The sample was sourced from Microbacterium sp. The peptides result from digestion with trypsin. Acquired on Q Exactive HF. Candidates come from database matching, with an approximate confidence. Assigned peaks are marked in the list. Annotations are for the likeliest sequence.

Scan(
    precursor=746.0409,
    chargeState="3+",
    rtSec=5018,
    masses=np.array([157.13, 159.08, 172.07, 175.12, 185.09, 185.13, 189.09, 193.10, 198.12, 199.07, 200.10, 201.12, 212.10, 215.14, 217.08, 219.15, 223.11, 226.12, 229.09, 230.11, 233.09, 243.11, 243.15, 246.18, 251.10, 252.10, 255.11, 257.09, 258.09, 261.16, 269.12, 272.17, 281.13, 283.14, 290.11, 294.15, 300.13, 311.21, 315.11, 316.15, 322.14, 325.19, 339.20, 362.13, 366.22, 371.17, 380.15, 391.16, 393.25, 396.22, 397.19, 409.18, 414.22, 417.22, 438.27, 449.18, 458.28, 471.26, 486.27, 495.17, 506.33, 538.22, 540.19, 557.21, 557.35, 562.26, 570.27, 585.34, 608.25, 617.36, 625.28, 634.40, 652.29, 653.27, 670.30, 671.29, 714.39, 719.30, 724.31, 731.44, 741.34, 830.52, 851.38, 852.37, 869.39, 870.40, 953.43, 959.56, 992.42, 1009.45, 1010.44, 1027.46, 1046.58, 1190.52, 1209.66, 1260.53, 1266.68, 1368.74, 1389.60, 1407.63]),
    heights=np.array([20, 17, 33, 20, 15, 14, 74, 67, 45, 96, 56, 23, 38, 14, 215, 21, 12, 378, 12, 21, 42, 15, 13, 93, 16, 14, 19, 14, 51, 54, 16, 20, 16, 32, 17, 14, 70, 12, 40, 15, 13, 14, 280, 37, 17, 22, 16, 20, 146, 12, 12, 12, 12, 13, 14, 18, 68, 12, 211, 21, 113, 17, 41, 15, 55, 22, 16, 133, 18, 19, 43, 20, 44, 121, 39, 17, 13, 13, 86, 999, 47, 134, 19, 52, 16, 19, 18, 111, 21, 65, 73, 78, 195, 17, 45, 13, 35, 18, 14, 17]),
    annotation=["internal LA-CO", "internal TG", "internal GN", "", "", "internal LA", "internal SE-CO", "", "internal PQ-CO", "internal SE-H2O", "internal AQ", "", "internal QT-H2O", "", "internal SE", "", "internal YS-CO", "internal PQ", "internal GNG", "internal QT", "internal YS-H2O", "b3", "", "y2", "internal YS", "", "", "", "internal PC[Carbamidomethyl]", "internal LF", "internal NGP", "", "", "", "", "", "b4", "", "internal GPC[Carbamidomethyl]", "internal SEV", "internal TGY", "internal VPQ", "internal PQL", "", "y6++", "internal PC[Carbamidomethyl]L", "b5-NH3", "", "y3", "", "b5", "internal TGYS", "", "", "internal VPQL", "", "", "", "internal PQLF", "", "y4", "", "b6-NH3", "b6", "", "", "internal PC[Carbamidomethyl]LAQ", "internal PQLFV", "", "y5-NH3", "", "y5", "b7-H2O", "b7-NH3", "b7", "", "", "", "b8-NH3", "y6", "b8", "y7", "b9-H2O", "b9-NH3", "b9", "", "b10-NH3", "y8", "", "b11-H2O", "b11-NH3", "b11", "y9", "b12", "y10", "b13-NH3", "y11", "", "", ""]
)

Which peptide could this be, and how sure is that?
AGNGPC[Carbamidomethyl]LAQTGYSEVPQLFVK [0.99]

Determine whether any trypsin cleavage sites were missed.
No missed cleavages.

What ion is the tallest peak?
What appears at m/z 731.44 is y6, namely the last 6 residues (PQLFVK), charge 1+.

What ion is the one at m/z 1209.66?
m/z 1209.66 is labelled y10, which refers to the last 10 residues (YSEVPQLFVK), charge 1+.